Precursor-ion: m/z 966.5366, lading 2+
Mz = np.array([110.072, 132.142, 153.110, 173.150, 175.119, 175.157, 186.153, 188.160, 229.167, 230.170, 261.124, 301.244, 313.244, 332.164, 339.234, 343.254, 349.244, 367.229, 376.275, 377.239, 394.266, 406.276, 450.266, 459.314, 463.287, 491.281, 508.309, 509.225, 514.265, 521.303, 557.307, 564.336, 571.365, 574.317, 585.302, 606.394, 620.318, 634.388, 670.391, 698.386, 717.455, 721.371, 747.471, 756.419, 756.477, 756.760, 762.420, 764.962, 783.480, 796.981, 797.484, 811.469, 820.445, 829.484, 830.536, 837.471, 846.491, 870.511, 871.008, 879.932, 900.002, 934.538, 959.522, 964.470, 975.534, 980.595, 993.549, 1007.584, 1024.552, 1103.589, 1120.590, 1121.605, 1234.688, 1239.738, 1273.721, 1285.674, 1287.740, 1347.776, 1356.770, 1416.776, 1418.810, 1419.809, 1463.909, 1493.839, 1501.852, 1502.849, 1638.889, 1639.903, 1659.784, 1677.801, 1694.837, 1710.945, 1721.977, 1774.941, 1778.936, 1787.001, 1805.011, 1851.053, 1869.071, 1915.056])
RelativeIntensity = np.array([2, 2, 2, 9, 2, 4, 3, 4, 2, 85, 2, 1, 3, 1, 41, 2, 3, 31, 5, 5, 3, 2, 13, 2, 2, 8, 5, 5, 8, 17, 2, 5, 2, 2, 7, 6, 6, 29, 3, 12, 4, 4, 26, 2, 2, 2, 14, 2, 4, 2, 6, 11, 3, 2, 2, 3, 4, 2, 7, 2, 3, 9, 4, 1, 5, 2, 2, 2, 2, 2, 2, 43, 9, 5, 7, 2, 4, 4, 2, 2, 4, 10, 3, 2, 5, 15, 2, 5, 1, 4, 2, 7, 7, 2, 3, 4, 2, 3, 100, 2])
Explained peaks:
ion	m/z
y_4	762.420
y_6 +YV	1024.552
y_7 +P	1121.605
y_8 +L	1234.688
y_9 +L	1347.776
y_10 +A	1418.810
b_1 +(tmt)-H	367.229
b_2 +M(ox)	514.265
b_3 +A	585.302
b_4 +L	698.386
b_5 +L	811.469
y_7-H2O	1103.589
y_11-CH4SO	1501.852
b_2-CH4SO	450.266
b_3-CH4SO	521.303
b_4-CH4SO	634.388
b_5-CH4SO	747.471
b_7-CH4SO	1007.584
b_9-CH4SO	1463.909
a_1	339.234
a_3	557.307
a_4	670.391
a_5	783.480
precursor-CH4SO++	934.538
internal M(ox)AL	332.164
internal PYVK(tmt)	717.455
internal PYVK(tmt)E	846.491
internal PYVK(tmt)EE	975.534
imm(H)	110.072
cleaved tag	230.170
Best candidate: (tmt)-HM(ox)ALLPYVK(tmt)EEQ
Confidence in the match: near certain, 99%
Modifications: a TMT 6/10/11-plex tag on the N-terminus, oxidation on M2 and a TMT 6/10/11-plex tag on K9; Chemical formula: C82[13C]8H144N18[15N]2O24S; Monoisotopic mass: 1931.0592 Da; Error: -0.3 ppm; Share of listed intensity explained: 54%; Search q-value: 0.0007; From protein: Small ribosomal subunit protein bS18 (rpsR, P66467); Position in protein: 69-80; Protein's organism: Staphylococcus aureus; Measured neutral mass: 1931.059 Da; Order not shown by the fragments: Y7-V8, K9-Q12

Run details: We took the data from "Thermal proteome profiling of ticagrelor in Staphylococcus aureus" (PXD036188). This one is from Staphylococcus aureus. Recorded for this sample: tmt mix: ticagrelor doses and temperatures (2D thermal proteome profiling). The protease used was trypsin. The measurements were made on Q Exactive.